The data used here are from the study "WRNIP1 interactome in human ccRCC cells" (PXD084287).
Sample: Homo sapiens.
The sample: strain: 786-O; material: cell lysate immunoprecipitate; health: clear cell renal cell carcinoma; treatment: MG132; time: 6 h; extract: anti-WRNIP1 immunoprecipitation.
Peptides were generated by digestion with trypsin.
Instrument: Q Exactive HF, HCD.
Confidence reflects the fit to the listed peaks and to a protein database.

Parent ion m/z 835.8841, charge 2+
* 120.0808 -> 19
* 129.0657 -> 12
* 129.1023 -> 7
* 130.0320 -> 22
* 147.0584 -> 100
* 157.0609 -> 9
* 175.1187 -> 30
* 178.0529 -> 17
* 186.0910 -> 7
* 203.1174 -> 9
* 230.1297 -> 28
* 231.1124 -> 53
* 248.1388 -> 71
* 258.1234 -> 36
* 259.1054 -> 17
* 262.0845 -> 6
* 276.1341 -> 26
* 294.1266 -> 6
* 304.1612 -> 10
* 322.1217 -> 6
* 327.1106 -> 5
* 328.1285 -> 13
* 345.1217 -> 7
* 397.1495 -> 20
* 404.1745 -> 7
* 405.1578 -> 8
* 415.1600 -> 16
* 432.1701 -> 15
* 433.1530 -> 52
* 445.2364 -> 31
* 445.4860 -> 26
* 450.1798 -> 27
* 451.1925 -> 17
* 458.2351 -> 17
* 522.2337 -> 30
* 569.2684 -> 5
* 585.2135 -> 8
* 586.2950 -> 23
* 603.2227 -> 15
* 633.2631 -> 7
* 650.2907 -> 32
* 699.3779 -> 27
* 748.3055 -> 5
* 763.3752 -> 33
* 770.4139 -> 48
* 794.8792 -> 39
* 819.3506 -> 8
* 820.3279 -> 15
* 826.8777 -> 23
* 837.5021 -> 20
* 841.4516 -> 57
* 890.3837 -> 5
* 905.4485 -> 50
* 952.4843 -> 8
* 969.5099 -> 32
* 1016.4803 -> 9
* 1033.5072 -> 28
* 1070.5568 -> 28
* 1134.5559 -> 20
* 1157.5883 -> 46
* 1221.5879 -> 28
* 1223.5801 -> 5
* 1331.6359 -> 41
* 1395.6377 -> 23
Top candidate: QFC[Propionamide]STQAALQAM[Oxidation]ER (prob. 0.90)
Calculated mass: 1669.7552 Da
Error: -0.9 ppm
Share of listed intensity explained: 66%
From protein: Nuclear mitotic apparatus protein 1 (NUMA1, Q14980)
Species: Homo sapiens
Precursor neutral mass: 1669.754 Da
Order taken from the database: Q1-F2
Annotated peaks:
* 120.0808 -> 19 imm. F
* 129.0657 -> 12 none
* 129.1023 -> 7 none
* 130.0320 -> 22 none
* 147.0584 -> 100 none
* 157.0609 -> 9 none
* 175.1187 -> 30 y1
* 178.0529 -> 17 none
* 186.0910 -> 7 none
* 203.1174 -> 9 none
* 230.1297 -> 28 none
* 231.1124 -> 53 none
* 248.1388 -> 71 a2
* 258.1234 -> 36 b2-H2O
* 259.1054 -> 17 b2-NH3
* 262.0845 -> 6 internal C[Propionamide]S
* 276.1341 -> 26 b2
* 294.1266 -> 6 internal FC[Propionamide]-CO
* 304.1612 -> 10 y2
* 322.1217 -> 6 internal FC[Propionamide]
* 327.1106 -> 5 none
* 328.1285 -> 13 none
* 345.1217 -> 7 none
* 397.1495 -> 20 none
* 404.1745 -> 7 none
* 405.1578 -> 8 none
* 415.1600 -> 16 none
* 432.1701 -> 15 b3-H2O
* 433.1530 -> 52 b3-NH3
* 445.2364 -> 31 none
* 445.4860 -> 26 none
* 450.1798 -> 27 b3
* 451.1925 -> 17 y3
* 458.2351 -> 17 y4-CH4SO
* 522.2337 -> 30 y4
* 569.2684 -> 5 none
* 585.2135 -> 8 none
* 586.2950 -> 23 y5-CH4SO
* 603.2227 -> 15 none
* 633.2631 -> 7 y5-NH3
* 650.2907 -> 32 y5
* 699.3779 -> 27 y6-CH4SO
* 748.3055 -> 5 b6-H2O
* 763.3752 -> 33 y6
* 770.4139 -> 48 y7-CH4SO
* 794.8792 -> 39 none
* 819.3506 -> 8 b7-H2O
* 820.3279 -> 15 b7-NH3
* 826.8777 -> 23 parent-H2O(2+)
* 837.5021 -> 20 none
* 841.4516 -> 57 y8-CH4SO
* 890.3837 -> 5 b8-H2O
* 905.4485 -> 50 y8
* 952.4843 -> 8 none
* 969.5099 -> 32 y9-CH4SO
* 1016.4803 -> 9 y9-NH3
* 1033.5072 -> 28 y9
* 1070.5568 -> 28 y10-CH4SO
* 1134.5559 -> 20 y10
* 1157.5883 -> 46 y11-CH4SO
* 1221.5879 -> 28 y11
* 1223.5801 -> 5 none
* 1331.6359 -> 41 y12-CH4SO
* 1395.6377 -> 23 y12